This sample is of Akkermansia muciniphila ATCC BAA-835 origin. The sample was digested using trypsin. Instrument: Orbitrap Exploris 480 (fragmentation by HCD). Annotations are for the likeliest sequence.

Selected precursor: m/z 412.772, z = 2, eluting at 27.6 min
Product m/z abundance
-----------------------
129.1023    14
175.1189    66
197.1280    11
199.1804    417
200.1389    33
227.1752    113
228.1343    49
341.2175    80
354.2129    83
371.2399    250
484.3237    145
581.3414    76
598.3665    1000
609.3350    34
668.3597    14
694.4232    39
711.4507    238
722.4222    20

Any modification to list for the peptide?
No.

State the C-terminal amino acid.
Arginine, written R.

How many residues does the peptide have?
7 amino acid residues.

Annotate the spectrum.
ion	m/z
y1+ +R	175.1189
y3+ +PV	371.2399
y4+ +L	484.3237
y5+ +N	598.3665
y6+ +L	711.4507
b2+ +LL	227.1752
b3+ +N	341.2175
y3-NH3+	354.2129
y5-NH3+	581.3414
y6-NH3+	694.4232
a2+	199.1804
PV internal	197.1280
LN-CO internal	200.1389
LN internal	228.1343

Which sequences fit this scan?
LLNLPVR
How sure: very strong, 99%

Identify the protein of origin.
Heavy metal translocating P-type ATPase (Amuc_0876, B2UQH4), residues 483 to 489.

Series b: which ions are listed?
b2 and b3.

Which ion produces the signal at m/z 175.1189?
The annotation at m/z 175.1189 is y1+, which stands for the last residue (R), charge 1+.

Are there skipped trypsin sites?
No.